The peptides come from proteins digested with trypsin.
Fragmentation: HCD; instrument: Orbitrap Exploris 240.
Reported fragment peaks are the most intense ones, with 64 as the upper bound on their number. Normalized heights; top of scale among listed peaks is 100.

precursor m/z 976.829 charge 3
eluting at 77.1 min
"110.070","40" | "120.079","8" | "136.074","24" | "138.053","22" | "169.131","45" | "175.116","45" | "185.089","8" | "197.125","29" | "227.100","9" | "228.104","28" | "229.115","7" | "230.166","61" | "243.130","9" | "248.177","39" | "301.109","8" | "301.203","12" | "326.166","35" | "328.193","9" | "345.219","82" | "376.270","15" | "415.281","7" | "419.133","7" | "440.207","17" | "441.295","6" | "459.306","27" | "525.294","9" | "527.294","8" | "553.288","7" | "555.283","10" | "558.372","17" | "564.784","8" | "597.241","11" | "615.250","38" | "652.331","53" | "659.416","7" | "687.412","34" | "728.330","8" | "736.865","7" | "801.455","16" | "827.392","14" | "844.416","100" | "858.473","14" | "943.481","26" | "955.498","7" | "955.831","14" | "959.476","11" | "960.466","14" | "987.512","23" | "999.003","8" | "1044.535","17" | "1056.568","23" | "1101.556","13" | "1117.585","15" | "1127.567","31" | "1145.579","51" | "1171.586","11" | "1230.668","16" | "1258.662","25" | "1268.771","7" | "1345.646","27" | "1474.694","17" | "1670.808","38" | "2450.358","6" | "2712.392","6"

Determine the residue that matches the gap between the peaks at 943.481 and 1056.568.
The two peaks differ by 113.087; this matches leucine or isoleucine (L/I), residue mass 113.084.

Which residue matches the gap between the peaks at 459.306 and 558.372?
The residue mass of valine (V) is 99.068, which matches the gap of 99.066.

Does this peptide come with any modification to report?
Yes, report a TMT 6/10/11-plex tag on K2.

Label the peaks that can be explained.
{"175.12": "y1+", "345.22": "y3+", "844.42": "y7+", "943.48": "y8+", "1056.57": "y9+", "1171.59": "y10+", "1345.65": "y12+", "1474.69": "y13+", "1670.81": "y15+", "459.31": "b2+", "558.37": "b3+", "687.41": "b4+", "801.46": "b5+", "858.47": "b6+", "987.51": "b7+", "1044.54": "b8+", "1145.58": "b9+", "1258.66": "b10+", "328.19": "y3-NH3+", "827.39": "y7-NH3+", "441.30": "b2-H2O+", "1127.57": "b9-H2O+", "564.78": "b9-NH3++", "659.42": "a4+", "1117.59": "a9+", "1230.67": "a10+", "169.13": "int PV-CO", "197.13": "int PV", "229.12": "int VE", "301.11": "int ENG", "326.17": "int PVE", "419.13": "int ESSD", "615.25": "int PVESSD", "230.17": "whole tag"}

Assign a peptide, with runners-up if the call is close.
TK[+229.1629]VENGEGTIPVESSDIVPTWDGIR
Certainty: 99%
Also possible: none found

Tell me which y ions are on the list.
y1, y3, y7, y8, y9, y10, y12, y13 and y15.

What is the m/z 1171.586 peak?
At m/z 1171.586: y10+, corresponding to the last 10 residues (DIVPTWDGIR), charge 1+.

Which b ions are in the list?
b2, b3, b4, b5, b6, b7, b8, b9 and b10.

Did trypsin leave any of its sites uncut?
The peptide has 1, after K2.